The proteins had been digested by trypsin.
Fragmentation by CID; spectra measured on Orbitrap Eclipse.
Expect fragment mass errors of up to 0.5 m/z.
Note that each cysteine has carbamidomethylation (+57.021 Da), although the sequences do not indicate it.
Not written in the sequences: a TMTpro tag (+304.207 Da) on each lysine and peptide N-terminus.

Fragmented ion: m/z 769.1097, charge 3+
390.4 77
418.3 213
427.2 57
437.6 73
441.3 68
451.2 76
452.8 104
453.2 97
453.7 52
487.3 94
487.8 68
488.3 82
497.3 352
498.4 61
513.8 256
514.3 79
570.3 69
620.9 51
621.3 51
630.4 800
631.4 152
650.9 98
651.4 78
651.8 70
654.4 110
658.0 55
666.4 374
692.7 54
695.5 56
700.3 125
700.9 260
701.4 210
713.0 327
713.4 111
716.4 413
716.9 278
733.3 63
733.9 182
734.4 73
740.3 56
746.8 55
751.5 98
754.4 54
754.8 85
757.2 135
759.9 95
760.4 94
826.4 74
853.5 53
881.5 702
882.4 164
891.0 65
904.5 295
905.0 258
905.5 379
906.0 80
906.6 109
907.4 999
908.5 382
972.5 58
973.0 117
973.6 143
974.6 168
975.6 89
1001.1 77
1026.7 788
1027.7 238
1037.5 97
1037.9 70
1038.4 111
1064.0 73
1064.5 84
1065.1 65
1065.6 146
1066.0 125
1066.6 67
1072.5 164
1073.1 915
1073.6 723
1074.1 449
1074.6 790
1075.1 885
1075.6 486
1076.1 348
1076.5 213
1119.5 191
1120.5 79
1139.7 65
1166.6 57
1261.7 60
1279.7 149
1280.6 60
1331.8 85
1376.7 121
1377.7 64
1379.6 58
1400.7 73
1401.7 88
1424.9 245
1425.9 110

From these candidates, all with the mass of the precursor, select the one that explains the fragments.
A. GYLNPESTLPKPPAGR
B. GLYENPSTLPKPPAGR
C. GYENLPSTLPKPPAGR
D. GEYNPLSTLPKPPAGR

Choose C, GYENLPSTLPKPPAGR. b and y ions matched to peaks: 15 for A, 17 for B, 20 for C and 17 for D.

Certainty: 99%
Matched peaks: 1026.7 = y7, 881.5 = b5, 905.5 = b11²⁺, 497.3 = y5, 713.0 = y11²⁺, 513.8 = y7²⁺ or y12³⁺, 1424.9 = y11, 1027.7 = y7 iso1, 882.4 = b5 iso1, 1279.7 = b9, 1065.6 = b7, 1066.0 = b15²⁺, 1376.7 = b10, 973.0 = y15²⁺, 654.4 = b3, 1425.9 = y11 iso1, 751.5 = b4-NH3, 826.4 = y13²⁺, 1037.9 = b14²⁺, 570.3 = y8²⁺, 1139.7 = y8, 891.0 = y14²⁺, 1377.7 = b10 iso1, 498.4 = y5 iso1, 1261.7 = b9-H2O, 1280.6 = b9 iso1, 1166.6 = b8, 620.9 = y9²⁺